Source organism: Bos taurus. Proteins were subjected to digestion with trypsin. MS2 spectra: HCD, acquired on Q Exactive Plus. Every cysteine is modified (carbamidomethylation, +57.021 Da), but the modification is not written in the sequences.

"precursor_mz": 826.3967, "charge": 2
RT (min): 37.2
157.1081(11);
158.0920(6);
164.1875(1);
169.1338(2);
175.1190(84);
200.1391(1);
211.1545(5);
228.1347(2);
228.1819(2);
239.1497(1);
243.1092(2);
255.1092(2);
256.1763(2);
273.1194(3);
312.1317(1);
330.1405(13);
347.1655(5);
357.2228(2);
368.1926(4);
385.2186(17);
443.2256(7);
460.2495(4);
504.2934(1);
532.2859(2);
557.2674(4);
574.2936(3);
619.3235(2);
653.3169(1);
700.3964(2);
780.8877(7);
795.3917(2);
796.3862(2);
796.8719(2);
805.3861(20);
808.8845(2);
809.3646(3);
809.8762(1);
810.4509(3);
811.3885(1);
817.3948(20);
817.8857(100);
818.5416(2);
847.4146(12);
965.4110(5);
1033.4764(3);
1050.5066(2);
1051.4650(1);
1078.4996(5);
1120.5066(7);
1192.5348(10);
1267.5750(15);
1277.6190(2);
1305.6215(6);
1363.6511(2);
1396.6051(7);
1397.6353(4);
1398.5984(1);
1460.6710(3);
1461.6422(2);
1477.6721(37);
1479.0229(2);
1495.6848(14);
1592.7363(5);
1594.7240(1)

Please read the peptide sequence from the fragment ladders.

Converting the precursor at m/z 826.3967 (2+) to neutral mass gives 1650.779 Da.

Take water plus a proton (19.018) as the start and read the y series from the C-terminus:
y1 175.1190: +156.1012 = R
y3 347.1655: +172.0465 = possibly D + G
y4 460.2495: +113.0840 = L/I
y5 574.2936: +114.0441 = N
y7 847.4146: +273.1210 = possibly C(+57.02) + L/I, or S + W
y? 1033.4764: +186.0618 = possibly W, or A + D, or E + G
y? 1120.5066: +87.0302 = S
y? 1267.5750: +147.0684 = F
y? 1396.6051: +129.0301 = E
y? 1495.6848: +99.0797 = V
Gap from the last y ion to MH+: 156.10 = R

b ions, from the N-terminus, starting at a proton (1.007):
b2 256.1763: +255.1690 = possibly R + V
b3 385.2186: +129.0423 = E
b4 532.2859: +147.0673 = F
b5 619.3235: +87.0376 = S
b? 805.3861: +186.0626 = possibly W, or A + D, or E + G
b? 965.4110: +160.0249 = C(+57.02)
b? 1078.4996: +113.0886 = L/I
b? 1192.5348: +114.0352 = N
b? 1305.6215: +113.0867 = L/I
b? 1477.6721: +172.0506 = possibly D + G
The whole peptide (MH+ - H2O) lies 156.10 above the last b ion, matching R

Result: RVEFS{186.0626}CLNL{172.0506}R, incomplete where a mass is shown. L = Leu or Ile.

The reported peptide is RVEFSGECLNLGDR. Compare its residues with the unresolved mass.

186.0626 = GE (calculated 186.064)
172.0506 = GD (calculated 172.048)
Peptide mass: 1650.778 Da (calculated).

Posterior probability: 0.99
Assigned peaks: 175.1190 y1 | 347.1655 y3 | 460.2495 y4 | 574.2936 y5 | 847.4146 y7 | 1033.4764 y9 | 1120.5066 y10 | 1267.5750 y11 | 1396.6051 y12 | 1495.6848 y13 | 256.1763 b2 | 385.2186 b3 | 532.2859 b4 | 619.3235 b5 | 805.3861 b7 | 965.4110 b8 | 1078.4996 b9 | 1192.5348 b10 | 1305.6215 b11 | 653.3169 b11^2 | 1477.6721 b13 | 157.1081 y1-18 | 158.0920 y1-17 | 273.1194 y2-17 | 330.1405 y3-17 | 443.2256 y4-17 | 557.2674 y5-17 | 239.1497 b2-17 | 368.1926 b3-17 | 228.1819 a2 | 357.2228 a3 | 504.2934 a4 | 1050.5066 a9 | 817.3948 parent-18^2 | 817.8857 parent-17^2 | 200.1391 int(LN-28) | 228.1347 int(LN)